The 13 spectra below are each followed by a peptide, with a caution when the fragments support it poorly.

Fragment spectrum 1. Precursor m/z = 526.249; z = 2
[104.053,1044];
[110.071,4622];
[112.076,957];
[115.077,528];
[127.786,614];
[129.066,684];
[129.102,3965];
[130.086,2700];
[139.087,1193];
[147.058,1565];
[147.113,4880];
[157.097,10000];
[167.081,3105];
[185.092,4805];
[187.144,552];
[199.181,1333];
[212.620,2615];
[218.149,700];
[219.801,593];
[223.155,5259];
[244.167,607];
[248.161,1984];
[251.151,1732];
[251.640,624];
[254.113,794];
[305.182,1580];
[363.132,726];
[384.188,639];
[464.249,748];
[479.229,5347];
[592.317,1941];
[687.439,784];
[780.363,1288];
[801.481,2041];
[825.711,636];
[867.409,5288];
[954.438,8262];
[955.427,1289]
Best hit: PSSGMIC[+71.0371]SAK [0.90]
Protein: Putative tRNA-binding protein YtpR (ytpR, O34943)
Species: Bacillus subtilis
Marked peaks: y1 = 147.11; y2 = 218.15; y3 = 305.18; y4 = 479.23; y5 = 592.32; y8 = 867.41; y9 = 954.44; b2 = 185.09; y1-H2O = 129.10; y1-NH3 = 130.09; b2-H2O = 167.08; b3-H2O = 254.11; a2 = 157.10; int(SSGM) = 363.13; imm M = 104.05

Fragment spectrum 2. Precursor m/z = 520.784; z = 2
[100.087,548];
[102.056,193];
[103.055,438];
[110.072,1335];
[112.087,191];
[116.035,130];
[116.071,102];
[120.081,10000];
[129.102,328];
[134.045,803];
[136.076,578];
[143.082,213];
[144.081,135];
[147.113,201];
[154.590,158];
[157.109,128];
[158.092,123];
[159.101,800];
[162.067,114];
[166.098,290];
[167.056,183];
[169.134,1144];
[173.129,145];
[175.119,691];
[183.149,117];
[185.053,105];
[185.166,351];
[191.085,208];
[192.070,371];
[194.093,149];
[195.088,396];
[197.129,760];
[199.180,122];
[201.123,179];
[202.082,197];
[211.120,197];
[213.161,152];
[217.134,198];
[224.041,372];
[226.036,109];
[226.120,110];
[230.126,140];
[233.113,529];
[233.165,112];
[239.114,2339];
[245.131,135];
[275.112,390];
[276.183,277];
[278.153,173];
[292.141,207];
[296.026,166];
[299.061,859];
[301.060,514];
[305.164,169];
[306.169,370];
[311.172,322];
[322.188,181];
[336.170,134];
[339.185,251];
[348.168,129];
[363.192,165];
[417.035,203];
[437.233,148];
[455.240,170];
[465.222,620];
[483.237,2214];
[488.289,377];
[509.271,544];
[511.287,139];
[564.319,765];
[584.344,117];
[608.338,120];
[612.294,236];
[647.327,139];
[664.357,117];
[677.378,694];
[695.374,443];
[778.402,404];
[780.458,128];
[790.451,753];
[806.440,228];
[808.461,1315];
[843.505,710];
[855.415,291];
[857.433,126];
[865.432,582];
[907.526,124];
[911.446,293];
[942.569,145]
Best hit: VPTPNVSLVD [0.99]
Monoisotopic mass: 1039.5550 Da
Explained intensity: 16%
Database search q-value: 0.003
Protein: Glyceraldehyde-3-phosphate dehydrogenase 1 (gapA, P09124)
Species: Bacillus subtilis
Marked peaks: y1 = 134.05; y2 = 233.11; b2 = 197.13; b5 = 509.27; b6 = 608.34; b7 = 695.37; b8 = 808.46; b9 = 907.53; y1-H2O = 116.04; b8-H2O = 790.45; a2 = 169.13; a8 = 780.46

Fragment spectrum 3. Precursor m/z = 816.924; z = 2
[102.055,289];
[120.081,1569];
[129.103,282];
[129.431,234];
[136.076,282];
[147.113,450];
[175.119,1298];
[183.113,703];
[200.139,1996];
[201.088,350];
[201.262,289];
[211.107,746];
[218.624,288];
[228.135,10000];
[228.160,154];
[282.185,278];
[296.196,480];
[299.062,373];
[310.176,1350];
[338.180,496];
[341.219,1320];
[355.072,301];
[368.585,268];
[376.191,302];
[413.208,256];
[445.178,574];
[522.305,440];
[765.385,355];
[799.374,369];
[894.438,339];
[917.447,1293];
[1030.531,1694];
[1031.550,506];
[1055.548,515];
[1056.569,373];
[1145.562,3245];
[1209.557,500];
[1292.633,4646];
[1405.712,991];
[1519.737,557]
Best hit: INIFDLTW[Dioxidation]FLYR [0.85]
Monoisotopic mass: 1631.8348 Da
Explained intensity: 75%
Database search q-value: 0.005
Protein: Uncharacterized protein YydD (yydD, Q45598)
Species: Bacillus subtilis
Marked peaks: y1 = 175.12; y2 = 338.18; y6 = 917.45; y7 = 1030.53; y8 = 1145.56; y9 = 1292.63; y10 = 1405.71; y11 = 1519.74; b2 = 228.14; b3 = 341.22; y5-NH3 = 799.37; b2-NH3 = 211.11; a2 = 200.14; imm F = 120.08; imm Y = 136.08

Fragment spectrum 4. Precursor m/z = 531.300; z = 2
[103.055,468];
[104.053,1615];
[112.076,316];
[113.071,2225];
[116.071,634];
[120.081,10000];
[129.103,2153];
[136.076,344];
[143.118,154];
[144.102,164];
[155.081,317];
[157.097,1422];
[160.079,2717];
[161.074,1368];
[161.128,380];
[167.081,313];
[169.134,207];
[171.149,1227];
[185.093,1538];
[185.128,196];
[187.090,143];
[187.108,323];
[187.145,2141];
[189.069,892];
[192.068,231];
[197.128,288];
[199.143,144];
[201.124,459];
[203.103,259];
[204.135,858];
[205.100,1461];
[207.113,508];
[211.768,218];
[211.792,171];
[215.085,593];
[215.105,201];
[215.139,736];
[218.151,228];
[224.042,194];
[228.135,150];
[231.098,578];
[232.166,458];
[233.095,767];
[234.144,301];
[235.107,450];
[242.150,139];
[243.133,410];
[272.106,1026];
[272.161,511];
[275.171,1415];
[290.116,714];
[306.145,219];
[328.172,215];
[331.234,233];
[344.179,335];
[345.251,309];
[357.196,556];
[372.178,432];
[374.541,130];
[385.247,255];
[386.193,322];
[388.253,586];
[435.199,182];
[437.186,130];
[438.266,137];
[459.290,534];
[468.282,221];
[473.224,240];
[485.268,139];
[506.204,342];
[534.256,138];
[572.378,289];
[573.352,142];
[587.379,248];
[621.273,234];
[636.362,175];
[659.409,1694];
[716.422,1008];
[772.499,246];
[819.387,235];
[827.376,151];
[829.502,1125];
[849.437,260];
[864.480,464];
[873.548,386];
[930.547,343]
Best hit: GMTLSIALAGK [0.90]
Monoisotopic mass: 1060.5951 Da
Explained intensity: 26%
Marked peaks: y2 = 204.14; y3 = 275.17; y4 = 388.25; y5 = 459.29; y6 = 572.38; y7 = 659.41; y8 = 772.50; y9 = 873.55; b2 = 189.07; b3 = 290.12; y1-H2O = 129.10; y2-NH3 = 187.11; b3-H2O = 272.11; a2 = 161.07; int(LAG) = 242.15; int(SIA) = 272.16; int(LSIA) = 385.25; imm M = 104.05

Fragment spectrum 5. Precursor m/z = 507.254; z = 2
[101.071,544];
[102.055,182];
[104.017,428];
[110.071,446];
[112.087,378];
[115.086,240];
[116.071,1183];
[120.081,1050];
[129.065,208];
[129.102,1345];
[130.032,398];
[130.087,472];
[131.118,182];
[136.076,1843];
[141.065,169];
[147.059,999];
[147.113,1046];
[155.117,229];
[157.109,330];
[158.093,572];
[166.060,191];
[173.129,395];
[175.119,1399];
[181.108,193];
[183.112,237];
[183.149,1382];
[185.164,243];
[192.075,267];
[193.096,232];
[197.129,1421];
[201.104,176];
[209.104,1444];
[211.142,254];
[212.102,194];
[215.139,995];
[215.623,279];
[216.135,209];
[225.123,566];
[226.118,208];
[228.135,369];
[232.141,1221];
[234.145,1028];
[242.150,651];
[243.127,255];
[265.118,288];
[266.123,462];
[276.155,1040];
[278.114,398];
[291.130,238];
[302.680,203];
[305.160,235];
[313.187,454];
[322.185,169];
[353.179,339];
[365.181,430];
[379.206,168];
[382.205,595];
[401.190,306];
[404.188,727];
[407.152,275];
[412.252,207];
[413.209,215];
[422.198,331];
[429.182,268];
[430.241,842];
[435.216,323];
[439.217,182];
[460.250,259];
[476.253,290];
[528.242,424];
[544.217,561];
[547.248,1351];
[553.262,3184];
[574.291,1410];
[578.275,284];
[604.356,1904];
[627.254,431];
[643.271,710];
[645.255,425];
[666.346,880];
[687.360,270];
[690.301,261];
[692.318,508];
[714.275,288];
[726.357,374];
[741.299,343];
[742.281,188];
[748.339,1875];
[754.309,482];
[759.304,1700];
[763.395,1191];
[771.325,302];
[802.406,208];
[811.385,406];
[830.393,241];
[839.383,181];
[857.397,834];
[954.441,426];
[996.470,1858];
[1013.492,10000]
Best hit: RMFE[Methyl]NFR [0.40]
Marked peaks: y1 = 175.12; y2 = 322.19; y5 = 726.36; y6 = 857.40; b3 = 435.22; b4 = 578.28; b5 = 692.32; b6 = 839.38; y1-H2O = 157.11; y1-NH3 = 158.09; y2-NH3 = 305.16; parent = 1013.49; imm R-NH3 = 112.09; imm F = 120.08

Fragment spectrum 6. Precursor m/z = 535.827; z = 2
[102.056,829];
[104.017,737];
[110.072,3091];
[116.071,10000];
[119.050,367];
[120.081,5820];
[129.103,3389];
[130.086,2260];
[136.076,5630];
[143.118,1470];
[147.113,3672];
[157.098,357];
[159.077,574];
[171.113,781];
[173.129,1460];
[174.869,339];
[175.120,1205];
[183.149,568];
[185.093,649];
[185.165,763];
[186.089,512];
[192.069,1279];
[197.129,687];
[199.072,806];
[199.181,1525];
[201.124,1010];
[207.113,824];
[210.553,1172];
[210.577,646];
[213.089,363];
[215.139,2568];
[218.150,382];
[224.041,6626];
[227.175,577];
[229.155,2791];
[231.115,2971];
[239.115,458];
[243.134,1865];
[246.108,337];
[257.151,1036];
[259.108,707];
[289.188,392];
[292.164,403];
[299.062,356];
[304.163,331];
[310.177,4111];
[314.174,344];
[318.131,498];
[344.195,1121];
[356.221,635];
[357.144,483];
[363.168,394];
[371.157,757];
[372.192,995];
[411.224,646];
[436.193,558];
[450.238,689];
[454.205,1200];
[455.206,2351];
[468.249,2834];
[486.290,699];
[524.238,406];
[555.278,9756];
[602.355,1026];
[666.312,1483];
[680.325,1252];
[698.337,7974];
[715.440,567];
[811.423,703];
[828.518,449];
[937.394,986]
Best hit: no confident match

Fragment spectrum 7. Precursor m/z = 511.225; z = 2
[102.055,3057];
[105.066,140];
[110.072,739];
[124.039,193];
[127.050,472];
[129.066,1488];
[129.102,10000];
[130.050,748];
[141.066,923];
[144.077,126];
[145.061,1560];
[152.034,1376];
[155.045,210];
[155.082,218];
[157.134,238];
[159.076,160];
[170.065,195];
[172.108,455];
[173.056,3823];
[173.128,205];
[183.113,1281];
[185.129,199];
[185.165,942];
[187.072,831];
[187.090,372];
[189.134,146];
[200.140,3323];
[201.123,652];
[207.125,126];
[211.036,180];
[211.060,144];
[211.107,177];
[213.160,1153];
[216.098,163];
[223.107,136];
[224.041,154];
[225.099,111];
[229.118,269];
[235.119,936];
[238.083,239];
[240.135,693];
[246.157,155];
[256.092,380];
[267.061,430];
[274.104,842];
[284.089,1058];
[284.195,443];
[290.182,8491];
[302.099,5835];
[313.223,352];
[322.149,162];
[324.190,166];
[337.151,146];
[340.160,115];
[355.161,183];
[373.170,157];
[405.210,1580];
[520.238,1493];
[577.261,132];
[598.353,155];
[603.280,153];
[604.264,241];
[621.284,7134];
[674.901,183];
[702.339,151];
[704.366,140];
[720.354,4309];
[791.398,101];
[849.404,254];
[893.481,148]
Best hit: DGEVTDDTR[Methyl] [0.90]
Monoisotopic mass: 1020.4360 Da
Explained intensity: 60%
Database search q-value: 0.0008
Protein: Phosphoglycerate kinase (pgk, P40924)
Species: Bacillus subtilis
Marked peaks: y1 = 189.13; y2 = 290.18; y3 = 405.21; y4 = 520.24; y5 = 621.28; y6 = 720.35; y7 = 849.40; b2 = 173.06; b3 = 302.10; y1-NH3 = 172.11; y5-H2O = 603.28; y5-NH3 = 604.26; y6-H2O = 702.34; b2-H2O = 155.05; b3-H2O = 284.09; a2 = 145.06; a3 = 274.10; int(GE-CO) = 159.08; int(VT-CO) = 173.13; int(VT-H2O) = 183.11; int(GE) = 187.07; int(VT) = 201.12; int(EV-H2O) = 211.11; int(EV) = 229.12; imm E = 102.06

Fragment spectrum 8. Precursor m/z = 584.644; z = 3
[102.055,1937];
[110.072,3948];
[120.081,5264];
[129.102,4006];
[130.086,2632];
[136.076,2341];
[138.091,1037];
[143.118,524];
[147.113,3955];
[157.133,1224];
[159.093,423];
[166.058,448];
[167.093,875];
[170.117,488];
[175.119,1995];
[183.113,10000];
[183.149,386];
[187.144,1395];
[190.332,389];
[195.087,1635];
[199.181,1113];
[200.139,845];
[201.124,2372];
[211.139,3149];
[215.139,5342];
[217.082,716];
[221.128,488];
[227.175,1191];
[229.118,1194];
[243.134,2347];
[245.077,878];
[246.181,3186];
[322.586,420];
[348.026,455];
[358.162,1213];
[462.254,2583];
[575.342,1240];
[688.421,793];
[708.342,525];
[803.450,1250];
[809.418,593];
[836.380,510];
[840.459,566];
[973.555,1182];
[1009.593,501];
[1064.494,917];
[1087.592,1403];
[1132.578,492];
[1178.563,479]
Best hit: not identified

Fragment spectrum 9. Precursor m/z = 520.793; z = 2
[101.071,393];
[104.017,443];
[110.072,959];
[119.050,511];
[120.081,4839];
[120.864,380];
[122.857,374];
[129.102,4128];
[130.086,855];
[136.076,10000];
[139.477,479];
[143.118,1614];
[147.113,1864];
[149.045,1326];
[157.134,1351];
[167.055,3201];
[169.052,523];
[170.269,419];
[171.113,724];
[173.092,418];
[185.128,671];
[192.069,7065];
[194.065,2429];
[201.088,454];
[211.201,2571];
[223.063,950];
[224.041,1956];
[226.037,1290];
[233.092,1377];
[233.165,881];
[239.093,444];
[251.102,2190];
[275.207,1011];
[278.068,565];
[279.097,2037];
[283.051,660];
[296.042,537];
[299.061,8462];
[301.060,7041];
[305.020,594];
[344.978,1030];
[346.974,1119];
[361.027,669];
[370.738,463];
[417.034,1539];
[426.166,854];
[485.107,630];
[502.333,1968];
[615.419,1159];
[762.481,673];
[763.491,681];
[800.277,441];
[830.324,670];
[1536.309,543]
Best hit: YDFLAGVKK [0.80]
Marked peaks: y1 = 147.11; y2 = 275.21; y5 = 502.33; y6 = 615.42; y7 = 762.48; b2 = 279.10; b3 = 426.17; y1-H2O = 129.10; y1-NH3 = 130.09; a2 = 251.10; imm F = 120.08; imm Y = 136.08

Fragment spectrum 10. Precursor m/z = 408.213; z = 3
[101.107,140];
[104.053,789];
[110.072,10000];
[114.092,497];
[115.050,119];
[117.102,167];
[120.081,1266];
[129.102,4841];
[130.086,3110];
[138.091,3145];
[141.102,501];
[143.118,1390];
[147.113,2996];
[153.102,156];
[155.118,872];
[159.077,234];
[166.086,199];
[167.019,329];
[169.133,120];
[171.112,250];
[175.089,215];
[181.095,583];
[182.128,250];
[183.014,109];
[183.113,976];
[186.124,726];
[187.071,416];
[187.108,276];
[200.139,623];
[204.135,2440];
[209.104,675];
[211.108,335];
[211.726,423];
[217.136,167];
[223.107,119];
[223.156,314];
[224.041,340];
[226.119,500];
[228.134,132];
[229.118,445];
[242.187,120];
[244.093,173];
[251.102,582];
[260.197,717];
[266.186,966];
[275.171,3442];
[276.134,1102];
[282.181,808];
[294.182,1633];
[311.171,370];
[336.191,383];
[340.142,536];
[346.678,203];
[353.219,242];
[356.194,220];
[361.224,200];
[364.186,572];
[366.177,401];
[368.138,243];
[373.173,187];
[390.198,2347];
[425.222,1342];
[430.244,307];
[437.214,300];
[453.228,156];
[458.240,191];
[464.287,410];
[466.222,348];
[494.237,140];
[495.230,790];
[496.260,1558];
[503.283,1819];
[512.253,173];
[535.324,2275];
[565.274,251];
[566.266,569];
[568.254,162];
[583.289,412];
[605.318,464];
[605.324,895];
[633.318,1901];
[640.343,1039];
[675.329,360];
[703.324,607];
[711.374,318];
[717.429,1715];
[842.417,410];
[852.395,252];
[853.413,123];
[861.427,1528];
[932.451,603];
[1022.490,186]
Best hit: N[Ammonia-loss]IGIMAHIDAGK [0.55]
Marked peaks: y1 = 147.11; y2 = 204.14; y3 = 275.17; y3++ = 138.09; y4 = 390.20; y5 = 503.28; y6 = 640.34; y7 = 711.37; y7++ = 356.19; y8 = 842.42; b2 = 211.11; b5 = 512.25; b6 = 583.29; y1-H2O = 129.10; y1-NH3 = 130.09; y2-H2O = 186.12; y2-NH3 = 187.11; y4-NH3 = 373.17; b3-NH3 = 251.10; b4-NH3 = 364.19; b5-H2O = 494.24; b5-NH3 = 495.23; b6-H2O = 565.27; b6-NH3 = 566.27; b7-NH3 = 703.32; b9-NH3++ = 466.22; a2 = 183.11; int(IG-CO) = 143.12; int(DA-CO) = 159.08; int(IG) = 171.11; int(DA) = 187.07; int(AH) = 209.10; int(ID) = 229.12; int(DAG) = 244.09; int(MAH) = 340.14; int(HID) = 366.18; int(AHID) = 437.21; int(IMAH) = 453.23; imm K = 101.11; imm M = 104.05; imm H = 110.07

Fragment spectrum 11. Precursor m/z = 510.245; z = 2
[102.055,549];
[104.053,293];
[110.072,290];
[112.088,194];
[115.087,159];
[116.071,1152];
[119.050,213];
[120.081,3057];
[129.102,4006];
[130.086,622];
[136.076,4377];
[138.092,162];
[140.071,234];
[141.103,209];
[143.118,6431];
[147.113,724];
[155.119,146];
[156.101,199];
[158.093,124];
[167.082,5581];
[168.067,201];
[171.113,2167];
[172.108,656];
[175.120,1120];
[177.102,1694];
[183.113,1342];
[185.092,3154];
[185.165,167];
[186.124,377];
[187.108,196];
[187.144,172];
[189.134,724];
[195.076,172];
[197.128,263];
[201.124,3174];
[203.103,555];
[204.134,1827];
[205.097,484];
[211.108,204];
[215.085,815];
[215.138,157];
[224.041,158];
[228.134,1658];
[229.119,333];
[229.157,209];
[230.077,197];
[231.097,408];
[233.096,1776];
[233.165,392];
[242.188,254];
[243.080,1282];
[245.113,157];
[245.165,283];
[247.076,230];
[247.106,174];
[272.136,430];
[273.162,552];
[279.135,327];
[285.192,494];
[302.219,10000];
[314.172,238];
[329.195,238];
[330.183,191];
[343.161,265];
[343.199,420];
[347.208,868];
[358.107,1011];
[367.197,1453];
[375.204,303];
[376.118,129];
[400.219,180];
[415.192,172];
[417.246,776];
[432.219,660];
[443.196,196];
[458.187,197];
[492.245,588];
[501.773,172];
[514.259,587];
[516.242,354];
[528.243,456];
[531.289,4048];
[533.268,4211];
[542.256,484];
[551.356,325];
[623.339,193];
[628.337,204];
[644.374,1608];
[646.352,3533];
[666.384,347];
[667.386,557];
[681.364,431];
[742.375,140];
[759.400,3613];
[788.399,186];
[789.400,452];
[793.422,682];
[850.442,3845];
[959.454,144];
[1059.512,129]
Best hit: EMDINDLR[Methyl] [0.85]
Monoisotopic mass: 1018.4753 Da
Explained intensity: 28%
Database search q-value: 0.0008
Protein: Probable N-acetyl-alpha-D-glucosaminyl L-malate deacetylase 2 (bshB2, O31857)
Species: Bacillus subtilis
Marked peaks: y1 = 189.13; y2 = 302.22; y3 = 417.25; y4 = 531.29; y5 = 644.37; y6 = 759.40; b3 = 376.12; y1-NH3 = 172.11; y2-NH3 = 285.19; y3-NH3 = 400.22; y4-NH3 = 514.26; y6-NH3 = 742.38; b2-H2O = 243.08; b3-H2O = 358.11; a1 = 102.06; a2 = 233.10; int(DIN) = 343.16; int(DIND) = 458.19; imm M = 104.05

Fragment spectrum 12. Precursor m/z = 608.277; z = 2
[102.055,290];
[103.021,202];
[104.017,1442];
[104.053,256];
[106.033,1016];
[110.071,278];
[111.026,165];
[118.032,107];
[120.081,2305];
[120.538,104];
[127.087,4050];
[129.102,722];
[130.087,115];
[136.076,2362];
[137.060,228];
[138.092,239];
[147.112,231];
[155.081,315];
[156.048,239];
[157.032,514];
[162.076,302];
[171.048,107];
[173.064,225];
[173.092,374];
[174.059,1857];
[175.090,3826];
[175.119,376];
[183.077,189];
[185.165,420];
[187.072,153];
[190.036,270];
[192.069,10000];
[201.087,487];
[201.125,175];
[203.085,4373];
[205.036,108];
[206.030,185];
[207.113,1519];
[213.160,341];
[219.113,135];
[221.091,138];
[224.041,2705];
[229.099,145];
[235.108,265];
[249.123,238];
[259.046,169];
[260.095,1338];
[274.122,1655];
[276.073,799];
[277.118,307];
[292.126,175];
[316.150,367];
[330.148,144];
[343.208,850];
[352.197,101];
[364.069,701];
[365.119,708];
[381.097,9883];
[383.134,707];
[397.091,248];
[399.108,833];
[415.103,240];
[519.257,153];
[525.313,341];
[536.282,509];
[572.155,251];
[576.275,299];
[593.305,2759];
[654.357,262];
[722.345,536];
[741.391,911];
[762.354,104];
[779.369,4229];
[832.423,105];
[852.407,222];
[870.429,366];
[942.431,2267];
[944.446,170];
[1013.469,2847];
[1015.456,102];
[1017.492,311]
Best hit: AMAYGEGPSYR[Methyl] [0.70]
Marked peaks: y2 = 352.20; y4 = 536.28; y5 = 593.31; y6 = 722.35; y7 = 779.37; y8 = 942.43; y9 = 1013.47; b2 = 203.09; b3 = 274.12; y4-NH3 = 519.26; y5-NH3 = 576.28; a2 = 175.09; int(AYG) = 292.13; imm E = 102.06; imm M = 104.05; imm Y = 136.08

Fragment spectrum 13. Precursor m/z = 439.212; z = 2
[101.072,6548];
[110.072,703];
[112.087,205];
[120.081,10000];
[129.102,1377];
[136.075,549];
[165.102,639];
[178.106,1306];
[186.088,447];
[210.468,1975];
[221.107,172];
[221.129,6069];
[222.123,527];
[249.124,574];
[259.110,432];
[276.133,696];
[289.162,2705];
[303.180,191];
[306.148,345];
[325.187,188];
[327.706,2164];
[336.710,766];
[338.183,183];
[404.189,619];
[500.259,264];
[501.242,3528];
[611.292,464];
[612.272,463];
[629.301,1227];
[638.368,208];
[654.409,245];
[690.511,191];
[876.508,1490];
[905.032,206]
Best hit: TFQPN[Deamidated]NR [0.95]
Monoisotopic mass: 876.4090 Da
Explained intensity: 68%
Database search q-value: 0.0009
Protein: Large ribosomal subunit protein bL34 (rpmH, P05647)
Species: Bacillus subtilis
Marked peaks: y2 = 289.16; y3 = 404.19; y4 = 501.24; y5 = 629.30; b2 = 249.12; y5-NH3 = 612.27; a2 = 221.13; int(FQ) = 276.13; imm Q = 101.07; imm R-NH3 = 112.09; imm F = 120.08

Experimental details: The sample was taken from Bacillus subtilis subsp. subtilis str. 168. For digestion, trypsin was used. MS instrument: Q Exactive.